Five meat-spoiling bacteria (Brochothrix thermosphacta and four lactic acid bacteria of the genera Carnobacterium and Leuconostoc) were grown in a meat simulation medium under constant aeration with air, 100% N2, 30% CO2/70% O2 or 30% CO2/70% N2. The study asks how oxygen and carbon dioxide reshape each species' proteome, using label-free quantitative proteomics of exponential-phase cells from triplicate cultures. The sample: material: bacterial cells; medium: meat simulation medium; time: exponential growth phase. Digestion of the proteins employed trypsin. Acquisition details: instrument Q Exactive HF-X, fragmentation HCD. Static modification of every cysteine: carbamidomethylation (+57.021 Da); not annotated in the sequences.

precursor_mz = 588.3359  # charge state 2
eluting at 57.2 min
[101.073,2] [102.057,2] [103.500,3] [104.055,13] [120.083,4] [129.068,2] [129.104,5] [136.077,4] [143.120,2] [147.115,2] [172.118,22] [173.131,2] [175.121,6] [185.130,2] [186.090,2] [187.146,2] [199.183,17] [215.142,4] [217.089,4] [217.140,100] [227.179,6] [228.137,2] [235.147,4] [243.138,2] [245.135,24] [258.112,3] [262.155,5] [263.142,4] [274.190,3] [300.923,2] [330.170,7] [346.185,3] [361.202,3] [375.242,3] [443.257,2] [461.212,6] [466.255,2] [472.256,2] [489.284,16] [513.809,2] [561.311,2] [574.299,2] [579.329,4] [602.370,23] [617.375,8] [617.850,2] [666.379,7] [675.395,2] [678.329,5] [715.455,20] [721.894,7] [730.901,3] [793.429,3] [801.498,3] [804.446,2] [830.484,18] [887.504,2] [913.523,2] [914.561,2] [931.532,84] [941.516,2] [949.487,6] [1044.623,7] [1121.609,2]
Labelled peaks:
175.121  y1
262.155  y2
375.242  y3
489.284  y4
602.370  y5
715.455  y6
830.484  y7
931.532  y8
1044.623  y9
245.135  b2
346.185  b3
461.212  b4
574.299  b5
472.256  y4-17
913.523  y8-18
513.809  y9-18^2+
217.140  a2
579.329  prec-18^2+
187.146  internal IT-28
199.183  internal LL-28
215.142  internal IT
227.179  internal LL
228.137  internal LN
330.170  internal ITD
443.257  internal ITDL
104.055  imm(M)
Suggested sequence: MITDLLNLSR, probability 0.99
Theoretical neutral mass: 1174.6380 Da
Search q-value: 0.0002
Protein: histidine kinase (walK, A0AAW9JX07)
Location: 426-435
Protein's organism: Carnobacterium maltaromaticum
Observed mass: 1174.657 Da
Stretches of unproven order: none